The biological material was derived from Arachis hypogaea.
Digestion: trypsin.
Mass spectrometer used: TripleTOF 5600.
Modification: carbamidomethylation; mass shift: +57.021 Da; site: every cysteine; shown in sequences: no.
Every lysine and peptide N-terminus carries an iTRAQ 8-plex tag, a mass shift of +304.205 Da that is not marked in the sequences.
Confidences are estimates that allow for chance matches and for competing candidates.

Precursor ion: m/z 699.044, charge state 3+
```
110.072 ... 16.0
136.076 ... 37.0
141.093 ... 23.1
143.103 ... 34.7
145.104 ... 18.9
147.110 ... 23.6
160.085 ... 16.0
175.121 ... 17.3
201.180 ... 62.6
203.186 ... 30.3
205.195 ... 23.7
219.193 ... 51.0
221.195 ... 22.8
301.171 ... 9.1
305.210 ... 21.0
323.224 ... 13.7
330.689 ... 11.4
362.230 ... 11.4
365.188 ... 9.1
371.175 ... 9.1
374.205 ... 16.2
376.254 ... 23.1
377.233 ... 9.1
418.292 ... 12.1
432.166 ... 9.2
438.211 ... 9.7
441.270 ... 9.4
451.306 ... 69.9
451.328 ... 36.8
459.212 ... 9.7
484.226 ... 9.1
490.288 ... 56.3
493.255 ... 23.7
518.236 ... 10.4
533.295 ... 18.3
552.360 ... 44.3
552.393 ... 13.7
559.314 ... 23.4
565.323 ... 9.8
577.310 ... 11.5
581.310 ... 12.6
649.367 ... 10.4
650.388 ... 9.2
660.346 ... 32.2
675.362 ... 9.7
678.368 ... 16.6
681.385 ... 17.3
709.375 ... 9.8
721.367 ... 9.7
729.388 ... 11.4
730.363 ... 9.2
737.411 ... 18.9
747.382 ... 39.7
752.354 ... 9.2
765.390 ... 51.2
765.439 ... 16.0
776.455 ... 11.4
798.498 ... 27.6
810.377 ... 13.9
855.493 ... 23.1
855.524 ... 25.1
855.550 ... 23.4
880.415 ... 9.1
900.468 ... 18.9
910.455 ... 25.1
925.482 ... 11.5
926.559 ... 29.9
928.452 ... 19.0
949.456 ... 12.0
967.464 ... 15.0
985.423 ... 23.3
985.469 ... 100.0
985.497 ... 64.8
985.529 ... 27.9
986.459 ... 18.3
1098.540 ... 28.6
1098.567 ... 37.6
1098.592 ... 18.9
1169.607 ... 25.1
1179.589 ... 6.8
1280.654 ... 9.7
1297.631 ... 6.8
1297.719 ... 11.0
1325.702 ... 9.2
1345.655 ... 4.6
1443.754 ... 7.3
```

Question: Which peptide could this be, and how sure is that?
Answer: ANSTSYGLAAGVFTK
Estimated probability: 99%

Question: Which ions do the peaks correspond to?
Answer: b7 985.50; b2 490.29; b5 765.39; y2 552.36; b5-H2O 747.38; b8 1098.57; immonium Y 136.08; b4-H2O 660.35; y6 926.56; y4 798.50; b6-H2O 910.46; b9 1169.61; y5 855.52; b3-H2O 559.31; b1 376.25; whole tag 305.21; b6 928.45; a6 900.47; b4 678.37; b7-H2O 967.46; b3 577.31; b11-NH3 1280.65

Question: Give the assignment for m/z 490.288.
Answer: For m/z 490.288, the assignment is b2: the first 2 residues (AN), charge 1+.

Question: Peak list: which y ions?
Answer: y2, y4, y5 and y6.

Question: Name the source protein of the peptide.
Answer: aldehyde dehydrogenase (NAD(+)) (Ahy_A05g022516, A0A445D0R5), residues 461 to 475.

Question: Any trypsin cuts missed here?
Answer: Zero.